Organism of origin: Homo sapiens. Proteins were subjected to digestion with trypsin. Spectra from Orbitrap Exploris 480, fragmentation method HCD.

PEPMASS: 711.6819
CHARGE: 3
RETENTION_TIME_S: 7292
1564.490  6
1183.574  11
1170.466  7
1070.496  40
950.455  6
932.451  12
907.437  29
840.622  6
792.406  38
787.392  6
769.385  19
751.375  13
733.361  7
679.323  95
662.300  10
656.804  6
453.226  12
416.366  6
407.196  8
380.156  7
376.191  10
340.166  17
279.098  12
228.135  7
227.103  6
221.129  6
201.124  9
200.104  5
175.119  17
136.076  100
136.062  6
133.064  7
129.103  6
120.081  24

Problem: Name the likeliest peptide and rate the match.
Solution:
1) QAQSLGTTYIYDIPEMFR: 0.99

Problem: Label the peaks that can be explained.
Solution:
136.076,imm Y
679.323,y5
1070.496,y8
792.406,y6
907.437,y7
120.081,imm F
769.385,b8-H2O
175.119,y1
340.166,y5++
279.098,int(YD)
453.226,y3
932.451,b9-H2O
1183.574,y9
662.300,y5-NH3
201.124,int(SL)
787.392,b8
227.103,int(PE)
950.455,b9
200.104,b2

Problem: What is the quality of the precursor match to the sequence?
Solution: Calculated m/z: 711.6822; error: -0.5 ppm.

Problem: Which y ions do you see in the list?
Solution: y1, y3, y5, y6, y7, y8 and y9.